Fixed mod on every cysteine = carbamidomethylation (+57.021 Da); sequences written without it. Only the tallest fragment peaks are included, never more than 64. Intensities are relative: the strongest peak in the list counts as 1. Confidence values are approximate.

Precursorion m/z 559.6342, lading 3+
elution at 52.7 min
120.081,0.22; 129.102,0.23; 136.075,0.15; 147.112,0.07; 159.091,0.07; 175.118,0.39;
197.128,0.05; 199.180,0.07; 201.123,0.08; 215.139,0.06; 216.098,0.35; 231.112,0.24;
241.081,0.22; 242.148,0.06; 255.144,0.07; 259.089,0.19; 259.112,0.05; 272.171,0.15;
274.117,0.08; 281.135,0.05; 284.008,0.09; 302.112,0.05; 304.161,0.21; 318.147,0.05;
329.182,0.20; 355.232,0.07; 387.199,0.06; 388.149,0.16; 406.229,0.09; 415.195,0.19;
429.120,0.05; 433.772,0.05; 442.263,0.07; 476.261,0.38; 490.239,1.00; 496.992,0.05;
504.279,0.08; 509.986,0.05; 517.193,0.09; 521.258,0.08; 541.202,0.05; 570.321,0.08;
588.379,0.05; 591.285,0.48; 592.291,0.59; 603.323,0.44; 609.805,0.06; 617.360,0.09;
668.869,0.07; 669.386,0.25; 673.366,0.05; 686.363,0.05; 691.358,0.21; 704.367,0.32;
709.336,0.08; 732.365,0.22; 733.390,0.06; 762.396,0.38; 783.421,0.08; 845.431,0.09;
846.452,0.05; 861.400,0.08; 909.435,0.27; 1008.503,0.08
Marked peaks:
m/z 129.102: y1-H2O
m/z 147.112: y1
m/z 201.123: y2-NH3
m/z 216.098: b2
m/z 242.148: internal AVA
m/z 318.147: internal VM[Oxidation]A
m/z 329.182: b3
m/z 355.232: internal QLL
m/z 406.229: y4
m/z 442.263: b4
m/z 521.258: y5
m/z 570.321: b5
m/z 592.291: y6
m/z 609.805: y12-NH3^2
m/z 669.386: b6
m/z 691.358: y7
m/z 762.396: y8
m/z 845.431: y9-CH4SO
m/z 909.435: y9
m/z 1008.503: y10
Top candidate: SQLLQVVM[Oxidation]AVADTSAK - 0.99
Molecular formula: C71H125N19O25S
Precursor mass error: -0.4 ppm
Explained intensity: 33%
Species: Homo sapiens
Precursor neutral mass: 1675.881 Da
Order taken from the database: S1-Q2, T13-A15

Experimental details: The sample material stems from Homo sapiens. The fragments were produced by HCD.